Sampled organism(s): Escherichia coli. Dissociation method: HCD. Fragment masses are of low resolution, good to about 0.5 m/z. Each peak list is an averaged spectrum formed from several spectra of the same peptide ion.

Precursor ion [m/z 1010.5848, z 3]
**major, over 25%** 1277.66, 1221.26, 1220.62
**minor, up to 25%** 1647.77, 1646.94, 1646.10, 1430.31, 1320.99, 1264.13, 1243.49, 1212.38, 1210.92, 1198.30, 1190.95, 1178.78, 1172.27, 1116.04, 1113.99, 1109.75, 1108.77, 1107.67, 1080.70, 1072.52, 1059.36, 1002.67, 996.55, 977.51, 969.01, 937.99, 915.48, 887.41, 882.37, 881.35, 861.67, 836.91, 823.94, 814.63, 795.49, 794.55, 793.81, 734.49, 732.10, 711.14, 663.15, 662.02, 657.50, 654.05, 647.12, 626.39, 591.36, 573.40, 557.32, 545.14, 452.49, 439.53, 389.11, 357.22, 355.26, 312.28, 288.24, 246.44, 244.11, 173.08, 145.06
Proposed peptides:
#1 TAAFSLPLLQNLDPELKAPQILVLAPTR: 0.90
Mods: none | Formula: C140H233N35O39 | Calculated monoisotopic mass: 3028.7325 Da | Explained intensity: 33% | Backbone bonds with an ion: 9 of 27 | Order taken from the database: T1-A2, F4-L6, P7-L12, P14-L16, P19-V23, L24-R28
Fragment matches: a2 145.06; b2 173.08; b3 244.11; y3-H2O 355.26; y5 557.32; b6 591.36; y12++ 654.05; y15-H2O++ 814.63; y15++ 823.94; y16++ 881.35; y10 1107.67; y10 isotope 1108.77; y11 1178.78; y22++ 1220.62; y15 1646.10